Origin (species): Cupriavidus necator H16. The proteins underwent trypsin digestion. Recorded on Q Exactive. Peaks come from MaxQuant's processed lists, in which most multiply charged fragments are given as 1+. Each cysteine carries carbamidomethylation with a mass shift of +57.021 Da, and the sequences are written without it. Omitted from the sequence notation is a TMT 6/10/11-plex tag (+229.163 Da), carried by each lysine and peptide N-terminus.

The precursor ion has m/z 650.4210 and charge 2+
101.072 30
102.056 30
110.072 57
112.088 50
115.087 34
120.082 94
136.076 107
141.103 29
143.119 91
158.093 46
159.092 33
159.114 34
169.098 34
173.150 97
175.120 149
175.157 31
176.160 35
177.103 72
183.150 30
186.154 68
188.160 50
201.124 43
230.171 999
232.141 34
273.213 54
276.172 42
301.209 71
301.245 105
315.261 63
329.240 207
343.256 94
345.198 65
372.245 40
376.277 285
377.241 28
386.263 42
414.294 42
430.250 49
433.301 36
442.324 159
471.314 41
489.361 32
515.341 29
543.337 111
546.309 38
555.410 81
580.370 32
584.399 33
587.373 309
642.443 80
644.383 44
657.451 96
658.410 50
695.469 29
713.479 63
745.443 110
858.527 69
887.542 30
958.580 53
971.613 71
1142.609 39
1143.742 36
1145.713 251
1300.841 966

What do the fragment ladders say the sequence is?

The precursor at m/z 650.4210 with charge 2+ has a neutral mass of 1298.827 Da.

Here is the y series, read from the C-terminus and starting from water plus a proton (19.018):
y1 376.277: +357.259 = K(+229.16)
y2 433.301: +57.024 = G
y4 587.373: +154.072 = possibly G + P (order not shown)
y5 658.410: +71.037 = A
y6 745.443: +87.033 = S
y7 858.527: +113.084 = L/I
y8 971.613: +113.086 = L/I
MH+ minus the last y ion: 328.22 = V with the terminal +229.16

b ladder (N-terminus first), start = proton (1.007):
b1 329.240: +328.233 = V with the terminal +229.16
b2 442.324: +113.084 = L/I
b3 555.410: +113.086 = L/I
b4 642.443: +87.033 = S
b5 713.479: +71.036 = A

Combined: VLLSA[154.072]GK. These steps give only the mass of each gap. Any L could be I.

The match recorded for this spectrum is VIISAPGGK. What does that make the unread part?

Gap 154.072 -> PG (154.074)
Calculated mass 1298.833 Da; observed 1298.827 Da.

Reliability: secure, 99%
Interpreted peaks:
  230.171 tag ion
  587.373 y4
  376.277 y1
  329.240 b1
  442.324 b2
  745.443 y6
  301.245 a1
  555.410 b3
  642.443 b4
  971.613 y8
  858.527 y7
  713.479 b5
  658.410 y5
  433.301 y2
  695.469 b5-H2O